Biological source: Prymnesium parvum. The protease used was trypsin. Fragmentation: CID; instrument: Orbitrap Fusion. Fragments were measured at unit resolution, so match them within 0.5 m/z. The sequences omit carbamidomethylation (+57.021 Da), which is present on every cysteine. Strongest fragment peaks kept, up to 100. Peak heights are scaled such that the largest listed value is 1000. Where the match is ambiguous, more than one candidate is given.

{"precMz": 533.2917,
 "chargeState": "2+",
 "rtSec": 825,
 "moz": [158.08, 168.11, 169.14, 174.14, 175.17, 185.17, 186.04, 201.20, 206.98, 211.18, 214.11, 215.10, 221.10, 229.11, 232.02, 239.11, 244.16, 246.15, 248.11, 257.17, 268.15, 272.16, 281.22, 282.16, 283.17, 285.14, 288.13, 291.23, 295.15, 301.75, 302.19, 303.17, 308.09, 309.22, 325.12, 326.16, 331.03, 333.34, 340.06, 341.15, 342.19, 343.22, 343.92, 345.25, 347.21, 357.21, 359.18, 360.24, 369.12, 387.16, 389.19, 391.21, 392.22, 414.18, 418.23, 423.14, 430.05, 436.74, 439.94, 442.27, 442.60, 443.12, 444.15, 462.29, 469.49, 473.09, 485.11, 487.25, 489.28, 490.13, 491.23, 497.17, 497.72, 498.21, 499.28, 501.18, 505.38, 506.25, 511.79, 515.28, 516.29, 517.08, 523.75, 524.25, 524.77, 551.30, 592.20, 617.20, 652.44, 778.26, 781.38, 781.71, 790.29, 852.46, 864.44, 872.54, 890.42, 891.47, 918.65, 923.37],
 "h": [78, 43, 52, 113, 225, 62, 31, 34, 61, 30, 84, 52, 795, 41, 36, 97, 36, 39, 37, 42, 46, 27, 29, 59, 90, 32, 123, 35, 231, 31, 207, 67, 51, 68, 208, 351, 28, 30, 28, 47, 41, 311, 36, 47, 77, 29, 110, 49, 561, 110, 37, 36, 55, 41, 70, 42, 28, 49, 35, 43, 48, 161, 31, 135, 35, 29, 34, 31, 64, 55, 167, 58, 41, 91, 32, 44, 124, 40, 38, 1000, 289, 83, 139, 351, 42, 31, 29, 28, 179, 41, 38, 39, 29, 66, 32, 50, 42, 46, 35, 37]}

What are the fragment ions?
175.17 -> y1 +R, 288.13 -> y2 +L, 387.16 -> y3 +V, 515.28 -> y4 +Q, 652.44 -> y5 +H, 781.38 -> y6 +E, 852.46 -> y7 +A, 462.29 -> y8 2+ +A, 214.11 -> b3 +AAA, 285.14 -> b4 +A, 414.18 -> b5 +E, 551.30 -> b6 +H, 778.26 -> b8 +QV, 891.47 -> b9 +L, 369.12 -> y3-H2O, 257.17 -> a4, 498.21 -> y4-NH3 or y9 2+, 524.25 -> parent-H2O 2+, 516.29 -> y4 isotope

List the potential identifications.
AAAAEHQVLR, 99%